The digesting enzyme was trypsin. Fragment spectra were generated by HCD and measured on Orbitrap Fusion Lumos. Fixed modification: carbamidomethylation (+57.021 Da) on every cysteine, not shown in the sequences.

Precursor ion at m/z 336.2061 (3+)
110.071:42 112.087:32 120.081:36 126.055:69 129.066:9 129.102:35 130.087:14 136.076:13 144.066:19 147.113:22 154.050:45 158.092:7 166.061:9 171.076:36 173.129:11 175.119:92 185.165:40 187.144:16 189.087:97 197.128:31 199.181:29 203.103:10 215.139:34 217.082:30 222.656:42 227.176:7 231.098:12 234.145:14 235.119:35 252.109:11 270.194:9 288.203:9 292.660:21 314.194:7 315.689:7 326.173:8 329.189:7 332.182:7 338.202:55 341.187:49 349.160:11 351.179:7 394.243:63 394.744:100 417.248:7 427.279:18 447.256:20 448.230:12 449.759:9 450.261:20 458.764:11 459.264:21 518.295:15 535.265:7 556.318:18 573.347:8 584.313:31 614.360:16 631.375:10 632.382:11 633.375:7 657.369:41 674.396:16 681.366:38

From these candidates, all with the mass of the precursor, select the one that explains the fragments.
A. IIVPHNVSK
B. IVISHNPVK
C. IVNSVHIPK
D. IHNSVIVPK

It's A: IIVPHNVSK.

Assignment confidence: 0.99
Interpreted peaks:
* 110.071 = immonium H
* 129.102 = y1-18
* 130.087 = y1-17
* 147.113 = y1
* 199.181 = a2
* 227.176 = b2
* 234.145 = y2
* 292.660 = y5^2
* 329.189 = b6-17^2
* 332.182 = y6-18^2
* 341.187 = y6^2
* 349.160 = int(PHN)
* 351.179 = int(HNV)
* 447.256 = y4
* 448.230 = int(VPHN)
* 535.265 = int(PHNVS)
* 584.313 = y5
* 657.369 = b6-17
* 674.396 = b6
* 681.366 = y6